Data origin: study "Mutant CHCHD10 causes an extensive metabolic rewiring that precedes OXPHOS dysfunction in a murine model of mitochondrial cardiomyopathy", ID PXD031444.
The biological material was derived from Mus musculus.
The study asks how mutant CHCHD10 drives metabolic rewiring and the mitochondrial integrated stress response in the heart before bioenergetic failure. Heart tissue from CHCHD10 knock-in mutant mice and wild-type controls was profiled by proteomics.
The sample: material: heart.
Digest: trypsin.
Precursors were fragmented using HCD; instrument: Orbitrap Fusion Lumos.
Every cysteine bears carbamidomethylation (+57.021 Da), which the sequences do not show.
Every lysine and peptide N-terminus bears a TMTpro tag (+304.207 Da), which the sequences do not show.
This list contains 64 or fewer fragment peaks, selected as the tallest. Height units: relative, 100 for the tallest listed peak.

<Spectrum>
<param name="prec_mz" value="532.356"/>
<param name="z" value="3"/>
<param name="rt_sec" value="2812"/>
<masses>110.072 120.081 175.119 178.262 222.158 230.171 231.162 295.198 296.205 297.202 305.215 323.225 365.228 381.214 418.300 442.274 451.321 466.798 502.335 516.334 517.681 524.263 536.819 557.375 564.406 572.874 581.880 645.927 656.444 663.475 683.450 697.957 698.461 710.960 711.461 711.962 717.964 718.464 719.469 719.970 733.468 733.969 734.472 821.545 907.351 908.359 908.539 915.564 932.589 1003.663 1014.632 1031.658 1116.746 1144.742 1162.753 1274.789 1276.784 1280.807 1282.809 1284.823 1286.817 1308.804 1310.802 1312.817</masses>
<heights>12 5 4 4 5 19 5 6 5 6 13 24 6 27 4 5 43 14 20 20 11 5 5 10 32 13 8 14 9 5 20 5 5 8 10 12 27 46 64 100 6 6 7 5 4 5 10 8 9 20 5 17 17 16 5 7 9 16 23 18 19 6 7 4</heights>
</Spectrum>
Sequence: RLVTTGVLK - secure
Explained intensity: 31%
Order not fixed by the main ion series: L2-T4, T5-G6
Fragment matches: 451.321 y1, 564.406 y2, 663.475 y3, 821.545 y5, 231.162 b1^2+, 932.589 b6, 466.798 b6^2+, 1031.658 b7, 516.334 b7^2+, 1144.742 b8, 572.874 b8^2+, 502.335 y7-18^2+, 1116.746 y8-18, 557.375 b2-17, 656.444 b3-17, 915.564 b6-17, 1014.632 b7-17, 1003.663 a7, 305.215 cleaved tag